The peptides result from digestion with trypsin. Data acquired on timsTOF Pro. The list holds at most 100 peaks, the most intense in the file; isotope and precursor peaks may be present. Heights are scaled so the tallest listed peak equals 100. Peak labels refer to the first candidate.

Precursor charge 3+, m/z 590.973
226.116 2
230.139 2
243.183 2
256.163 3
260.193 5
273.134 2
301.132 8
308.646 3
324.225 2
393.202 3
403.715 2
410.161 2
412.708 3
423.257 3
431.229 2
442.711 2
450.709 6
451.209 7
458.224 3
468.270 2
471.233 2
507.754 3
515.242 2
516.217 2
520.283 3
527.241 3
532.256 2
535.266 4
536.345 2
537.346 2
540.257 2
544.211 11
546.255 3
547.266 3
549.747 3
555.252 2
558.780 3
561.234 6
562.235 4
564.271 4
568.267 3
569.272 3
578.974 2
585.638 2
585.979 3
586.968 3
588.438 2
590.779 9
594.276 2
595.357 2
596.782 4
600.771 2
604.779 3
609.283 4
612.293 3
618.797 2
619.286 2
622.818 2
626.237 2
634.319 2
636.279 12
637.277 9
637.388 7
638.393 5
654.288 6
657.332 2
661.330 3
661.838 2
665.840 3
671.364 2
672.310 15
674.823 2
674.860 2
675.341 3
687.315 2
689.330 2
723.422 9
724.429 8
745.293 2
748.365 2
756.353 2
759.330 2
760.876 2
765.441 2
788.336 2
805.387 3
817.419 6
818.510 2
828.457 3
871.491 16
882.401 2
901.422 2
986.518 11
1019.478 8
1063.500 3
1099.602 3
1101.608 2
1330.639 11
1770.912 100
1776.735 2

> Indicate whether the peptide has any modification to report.
No modifications to list.

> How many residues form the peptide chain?
Its length is 14 residues.

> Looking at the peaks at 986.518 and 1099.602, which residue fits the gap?
Peak-to-peak difference 113.084; matches leucine or isoleucine (L/I), residue mass 113.084.

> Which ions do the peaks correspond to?
y2 260.19, y3 423.26, y4 536.35, y5 637.39, y7 871.49, y8 986.52, y9 1099.60, y11^2+ 671.36, y13^2+ 817.42, b2 301.13, b4 544.21, b5 672.31, b6^2+ 393.20, b7^2+ 450.71, b11^2+ 674.82, b12^2+ 756.35, b5-H2O 654.29, b7-H2O 882.40, b8-H2O^2+ 515.24, b10-H2O^2+ 609.28, b11-H2O 1330.64, a2 273.13, a4 516.22, b7^2+ 13C 451.21, y5 13C 638.39

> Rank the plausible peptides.
HYENKLDFSTLYIK 0.99

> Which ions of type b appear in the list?
b2, b4, b5, b6, b7, b11 and b12.

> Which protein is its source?
DUF4292 domain-containing protein (SAMN05444388_101880, A0A1M5HJ96), residues 44 to 57; number of other genes with the same peptide: 1.